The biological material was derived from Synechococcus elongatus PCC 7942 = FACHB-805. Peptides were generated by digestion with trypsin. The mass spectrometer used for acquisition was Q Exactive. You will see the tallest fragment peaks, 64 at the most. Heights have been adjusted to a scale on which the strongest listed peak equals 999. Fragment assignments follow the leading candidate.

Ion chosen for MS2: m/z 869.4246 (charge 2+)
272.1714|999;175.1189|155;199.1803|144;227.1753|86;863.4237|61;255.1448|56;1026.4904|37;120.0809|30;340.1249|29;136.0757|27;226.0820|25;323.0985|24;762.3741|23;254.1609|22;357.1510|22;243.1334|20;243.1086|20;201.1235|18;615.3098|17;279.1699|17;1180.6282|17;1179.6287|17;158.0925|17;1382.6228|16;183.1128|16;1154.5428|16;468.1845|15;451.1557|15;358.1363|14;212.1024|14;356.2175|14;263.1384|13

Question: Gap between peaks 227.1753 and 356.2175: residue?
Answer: The distance between the peaks is 129.0422, which fits the residue mass of glutamate (E), 129.0426.

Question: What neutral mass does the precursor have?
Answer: 1736.835 Da; that is (m/z − 1.00728) times 2.

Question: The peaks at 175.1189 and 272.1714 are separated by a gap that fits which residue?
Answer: That is a gap of 97.0525, so it matches proline (P) (residue mass 97.0528).

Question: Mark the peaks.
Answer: 175.1189 y1 +R, 272.1714 y2 +P, 615.3098 y5 +EVD, 762.3741 y6 +F, 863.4237 y7 +T, 1026.4904 y8 +Y, 1154.5428 y9 +Q, 1382.6228 y11 +NN, 227.1753 b2 +LL, 356.2175 b3 +E, 158.0925 y1-NH3, 254.1609 y2-H2O, 255.1448 y2-NH3, 199.1803 a2, 243.1086 internal NQ, 243.1334 internal LE, 340.1249 internal ENN-H2O, 357.1510 internal NNQ, 358.1363 internal ENN, 120.0809 Imm-F, 136.0757 Imm-Y

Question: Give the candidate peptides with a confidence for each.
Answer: LLENNQYTFEVDPR
Probability correct: 99%

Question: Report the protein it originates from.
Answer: Large ribosomal subunit protein uL23 (rplW, Q31L09), residues 25 to 38.